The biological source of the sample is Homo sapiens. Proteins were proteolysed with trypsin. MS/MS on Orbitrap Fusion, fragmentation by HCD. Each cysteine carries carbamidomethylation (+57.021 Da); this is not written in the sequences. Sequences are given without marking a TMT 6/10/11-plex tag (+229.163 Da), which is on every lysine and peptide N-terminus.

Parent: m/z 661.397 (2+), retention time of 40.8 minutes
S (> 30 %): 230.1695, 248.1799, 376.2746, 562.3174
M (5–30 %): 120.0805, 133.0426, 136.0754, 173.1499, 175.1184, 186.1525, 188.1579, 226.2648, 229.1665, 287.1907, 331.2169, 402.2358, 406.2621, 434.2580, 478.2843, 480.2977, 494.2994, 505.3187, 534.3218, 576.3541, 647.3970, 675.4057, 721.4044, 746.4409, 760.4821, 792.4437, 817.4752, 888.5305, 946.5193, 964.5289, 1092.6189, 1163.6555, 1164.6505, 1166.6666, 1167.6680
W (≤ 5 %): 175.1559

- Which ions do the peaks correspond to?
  {"120.0805": "F immonium", "230.1695": "whole tag", "287.1907": "b1", "376.2746": "y1", "406.2621": "a2", "434.2580": "b2", "505.3187": "y2", "534.3218": "a3", "562.3174": "b3", "576.3541": "y3", "647.3970": "y4", "675.4057": "b4", "746.4409": "b5", "760.4821": "y5", "817.4752": "b6", "888.5305": "y6", "946.5193": "b7"}

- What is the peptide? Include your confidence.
  GFQIAAEK
Match confidence: 99%

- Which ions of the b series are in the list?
  b1, b2, b3, b4, b5, b6 and b7.

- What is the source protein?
  Iron-responsive element-binding protein 2 (IREB2, P48200), residues 476 to 483.